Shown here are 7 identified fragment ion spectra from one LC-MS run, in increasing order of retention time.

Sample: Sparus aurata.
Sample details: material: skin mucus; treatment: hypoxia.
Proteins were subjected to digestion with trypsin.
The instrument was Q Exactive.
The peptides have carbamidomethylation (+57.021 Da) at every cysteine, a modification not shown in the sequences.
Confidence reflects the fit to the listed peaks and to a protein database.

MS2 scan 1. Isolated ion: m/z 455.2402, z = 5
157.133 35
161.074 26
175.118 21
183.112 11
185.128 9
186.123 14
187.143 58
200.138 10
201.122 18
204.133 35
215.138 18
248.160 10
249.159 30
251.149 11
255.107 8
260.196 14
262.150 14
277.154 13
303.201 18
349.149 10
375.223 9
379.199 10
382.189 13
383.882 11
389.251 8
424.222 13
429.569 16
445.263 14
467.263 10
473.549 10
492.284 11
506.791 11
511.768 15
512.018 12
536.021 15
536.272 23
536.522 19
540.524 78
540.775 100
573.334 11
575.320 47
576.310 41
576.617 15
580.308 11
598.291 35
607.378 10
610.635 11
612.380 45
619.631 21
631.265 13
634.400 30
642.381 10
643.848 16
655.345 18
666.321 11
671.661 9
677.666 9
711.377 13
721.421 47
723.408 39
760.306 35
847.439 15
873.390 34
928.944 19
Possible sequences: {"LDRETEELHHDRVPLEVGK": "probable, 90%"}
Fragment annotation: 186.12 = y2-H2O | 201.12 = a2 | 204.13 = y2 | 303.20 = y3 | 383.88 = y10+++ | 429.57 = y11+++ | 467.26 = y12+++ | 506.79 = y9++ | 575.32 = y10++ | 576.62 = b14+++ | 642.38 = y6 | 643.85 = y11++ | 873.39 = b7

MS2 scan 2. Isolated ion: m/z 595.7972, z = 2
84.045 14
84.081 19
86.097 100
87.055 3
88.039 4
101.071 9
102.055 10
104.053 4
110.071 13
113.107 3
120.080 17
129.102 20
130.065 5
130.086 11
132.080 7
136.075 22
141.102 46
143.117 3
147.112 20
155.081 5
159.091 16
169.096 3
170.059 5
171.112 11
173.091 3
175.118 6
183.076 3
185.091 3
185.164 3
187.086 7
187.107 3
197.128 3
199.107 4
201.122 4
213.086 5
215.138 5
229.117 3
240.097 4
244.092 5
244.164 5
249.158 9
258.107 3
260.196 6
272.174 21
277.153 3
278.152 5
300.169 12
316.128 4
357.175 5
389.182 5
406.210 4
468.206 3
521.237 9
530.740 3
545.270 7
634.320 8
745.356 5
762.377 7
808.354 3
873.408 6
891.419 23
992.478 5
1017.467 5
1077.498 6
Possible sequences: {"IWEQIDQMK": "confident, 99%"}
Fragment annotation: 84.05 = E-H2O immonium | 84.08 = K-NH3 immonium | 86.10 = L/I immonium | 88.04 = D immonium | 101.07 = Q immonium | 102.06 = E immonium | 104.05 = M immonium | 129.10 = y1-H2O | 130.09 = y1-NH3 | 147.11 = y1 | 159.09 = W immonium | 201.12 = ID-CO internal | 229.12 = ID internal | 240.10 = EQ-H2O internal | 244.09 = DQ internal | 258.11 = EQ internal | 272.17 = a2 | 278.15 = y2 | 300.17 = b2 | 316.13 = WE internal | 357.18 = QID internal | 389.18 = y3-NH3 | 406.21 = y3 | 521.24 = y4 | 530.74 = y8-NH3++ | 634.32 = y5 | 745.36 = y6-NH3 | 762.38 = y6 | 873.41 = y7-H2O | 891.42 = y7 | 1077.50 = y8

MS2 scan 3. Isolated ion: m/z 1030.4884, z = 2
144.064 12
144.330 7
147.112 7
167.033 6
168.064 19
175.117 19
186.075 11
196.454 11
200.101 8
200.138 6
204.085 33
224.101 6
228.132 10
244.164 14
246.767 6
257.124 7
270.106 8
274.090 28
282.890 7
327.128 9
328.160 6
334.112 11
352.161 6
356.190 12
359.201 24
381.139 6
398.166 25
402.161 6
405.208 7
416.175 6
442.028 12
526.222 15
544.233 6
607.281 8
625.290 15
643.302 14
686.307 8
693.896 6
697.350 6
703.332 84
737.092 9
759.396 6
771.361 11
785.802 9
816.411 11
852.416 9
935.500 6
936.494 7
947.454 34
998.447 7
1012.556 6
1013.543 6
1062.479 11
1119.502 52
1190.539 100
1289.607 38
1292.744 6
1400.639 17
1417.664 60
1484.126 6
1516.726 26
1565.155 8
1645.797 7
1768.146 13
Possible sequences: {"ESAGAQVQVAGDMLPNSTER": "confident, 99%"}
Fragment annotation: 175.12 = y1 | 200.10 = AQ internal | 200.14 = QV-CO internal | 228.13 = QV internal | 257.12 = GAQ internal | 270.11 = b3-H2O | 327.13 = b4-H2O | 328.16 = AGAQ internal | 356.19 = QVQ internal | 398.17 = b5-H2O | 405.21 = y3 | 416.18 = b5 | 526.22 = b6-H2O | 544.23 = b6 | 625.29 = b7-H2O | 643.30 = b7 | 686.31 = y6-NH3 | 703.33 = y6 | 771.36 = b8 | 816.41 = y7 | 852.42 = b9-H2O | 947.45 = y8 | 1062.48 = y9 | 1119.50 = y10 | 1190.54 = y11 | 1289.61 = y12 | 1400.64 = y13-NH3 | 1417.66 = y13 | 1516.73 = y14

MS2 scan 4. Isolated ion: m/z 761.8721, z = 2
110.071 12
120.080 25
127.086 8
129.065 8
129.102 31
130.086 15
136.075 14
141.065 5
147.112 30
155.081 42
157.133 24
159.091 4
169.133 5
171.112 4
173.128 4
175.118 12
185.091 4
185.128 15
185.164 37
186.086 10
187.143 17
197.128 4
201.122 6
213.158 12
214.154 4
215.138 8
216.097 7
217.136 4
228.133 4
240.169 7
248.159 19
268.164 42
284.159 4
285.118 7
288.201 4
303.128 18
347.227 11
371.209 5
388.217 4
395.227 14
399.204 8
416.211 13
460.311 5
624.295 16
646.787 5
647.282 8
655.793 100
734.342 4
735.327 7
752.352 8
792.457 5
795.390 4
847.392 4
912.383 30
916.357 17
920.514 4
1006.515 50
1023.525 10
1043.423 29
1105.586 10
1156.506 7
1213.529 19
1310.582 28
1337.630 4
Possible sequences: {"VIPGLMCQGGDFTK": "confident, 99%"}
Fragment annotation: 120.08 = F immonium | 127.09 = PG-CO internal | 129.10 = y1-H2O | 130.09 = y1-NH3 | 147.11 = y1 | 155.08 = PG internal | 171.11 = GL internal | 185.16 = a2 | 186.09 = QG internal | 213.16 = b2 | 248.16 = y2 | 268.16 = IPG internal | 395.23 = y3 | 399.20 = PGLM internal | 624.30 = y6 | 646.79 = y12-H2O++ | 647.28 = y12-NH3++ | 655.79 = y12++ | 734.34 = y7-H2O | 735.33 = y7-NH3 | 752.35 = y7 | 912.38 = y8 | 1043.42 = y9 | 1156.51 = y10 | 1213.53 = y11 | 1310.58 = y12
Another precursor seems to contribute: SSQIVPEYTVELR, 2+, precursor 760.90. Ions: 175.12 = y1 | 288.20 = y2 | 303.13 = b3 | 416.21 = b4 | 1006.52 = y8 | 1105.59 = y9

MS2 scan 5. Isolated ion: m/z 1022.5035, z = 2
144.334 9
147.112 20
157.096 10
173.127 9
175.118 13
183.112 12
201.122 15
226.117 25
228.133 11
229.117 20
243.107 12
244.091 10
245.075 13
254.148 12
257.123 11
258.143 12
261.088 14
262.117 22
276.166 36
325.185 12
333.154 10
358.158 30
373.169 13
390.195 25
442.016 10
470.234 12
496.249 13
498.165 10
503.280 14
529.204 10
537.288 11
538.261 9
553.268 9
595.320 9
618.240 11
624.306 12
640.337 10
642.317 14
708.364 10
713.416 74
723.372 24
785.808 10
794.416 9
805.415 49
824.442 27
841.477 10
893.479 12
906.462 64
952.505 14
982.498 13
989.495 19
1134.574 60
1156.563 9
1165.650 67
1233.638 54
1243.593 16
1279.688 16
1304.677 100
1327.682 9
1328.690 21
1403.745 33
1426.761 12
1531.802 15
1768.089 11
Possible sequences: {"LDEMEFNPVQQPLLNEK": "confident, 99%"}
Fragment annotation: 147.11 = y1 | 201.12 = a2 | 229.12 = b2 | 258.14 = y2-H2O | 325.19 = PVQ internal | 358.16 = b3 | 373.17 = y3-NH3 | 390.20 = y3 | 503.28 = y4 | 618.24 = b5 | 713.42 = y6 | 824.44 = y7-NH3 | 841.48 = y7 | 952.51 = y8-NH3 | 1165.65 = y10 | 1279.69 = y11 | 1426.76 = y12
Another precursor seems to contribute: ATVGGQQVAVIDTPGLFDTR, 2+, precursor 1023.03. Ions: 175.12 = y1 | 276.17 = y2 | 538.26 = y4 | 642.32 = b7 | 708.36 = y6 | 805.42 = y7 | 906.46 = y8 | 1134.57 = y10 | 1233.64 = y11 | 1304.68 = y12 | 1403.75 = y13 | 1531.80 = y14

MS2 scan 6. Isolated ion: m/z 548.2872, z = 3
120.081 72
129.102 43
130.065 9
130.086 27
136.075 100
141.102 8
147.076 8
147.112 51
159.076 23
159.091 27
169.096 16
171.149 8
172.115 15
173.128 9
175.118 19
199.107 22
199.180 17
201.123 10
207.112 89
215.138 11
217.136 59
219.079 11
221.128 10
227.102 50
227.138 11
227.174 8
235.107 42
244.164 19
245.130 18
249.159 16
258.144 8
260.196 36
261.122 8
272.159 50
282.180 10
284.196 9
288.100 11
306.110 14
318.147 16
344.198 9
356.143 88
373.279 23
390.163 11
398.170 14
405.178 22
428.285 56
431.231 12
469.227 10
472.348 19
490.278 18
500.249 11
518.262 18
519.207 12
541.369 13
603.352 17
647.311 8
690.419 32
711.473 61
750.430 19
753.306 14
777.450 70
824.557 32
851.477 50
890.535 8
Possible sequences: {"SFYPEEISSMVLIK": "confident, 99%"}
Fragment annotation: 120.08 = F immonium | 129.10 = y1-H2O | 130.09 = y1-NH3 | 136.08 = Y immonium | 147.11 = y1 | 207.11 = a2 | 235.11 = b2 | 260.20 = y2 | 288.10 = SSM-H2O internal | 306.11 = SSM internal | 318.15 = SMV internal | 344.20 = MVL internal | 356.14 = PEE internal | 373.28 = y3 | 390.16 = YPE internal | 398.17 = b3 | 405.18 = SSMV internal | 431.23 = SMVL internal | 469.23 = PEEI internal | 472.35 = y4 | 519.21 = YPEE internal | 690.42 = y6 | 753.31 = b6 | 777.45 = y7 | 890.54 = y8

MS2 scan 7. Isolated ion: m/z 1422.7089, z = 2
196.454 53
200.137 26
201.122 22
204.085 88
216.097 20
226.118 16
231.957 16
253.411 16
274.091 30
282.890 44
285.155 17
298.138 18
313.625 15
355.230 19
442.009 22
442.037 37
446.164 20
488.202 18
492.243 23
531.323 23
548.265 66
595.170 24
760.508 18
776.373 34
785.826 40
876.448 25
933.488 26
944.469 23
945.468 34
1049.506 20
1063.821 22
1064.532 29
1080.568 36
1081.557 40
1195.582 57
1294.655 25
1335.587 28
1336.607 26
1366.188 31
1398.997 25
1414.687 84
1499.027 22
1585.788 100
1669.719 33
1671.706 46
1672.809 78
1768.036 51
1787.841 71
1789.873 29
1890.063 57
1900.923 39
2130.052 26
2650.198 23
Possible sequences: {"DGNGFLINLIDSPGHVDFSSEVTAALR": "probable, 90%"}
Fragment annotation: 531.32 = y5 | 933.49 = y9 | 944.47 = b9 | 1064.53 = y20++ | 1080.57 = y10 | 1195.58 = y11 | 1294.66 = y12 | 1414.69 = y13-NH3 | 1585.79 = y15 | 1672.81 = y16 | 1787.84 = y17 | 1900.92 = y18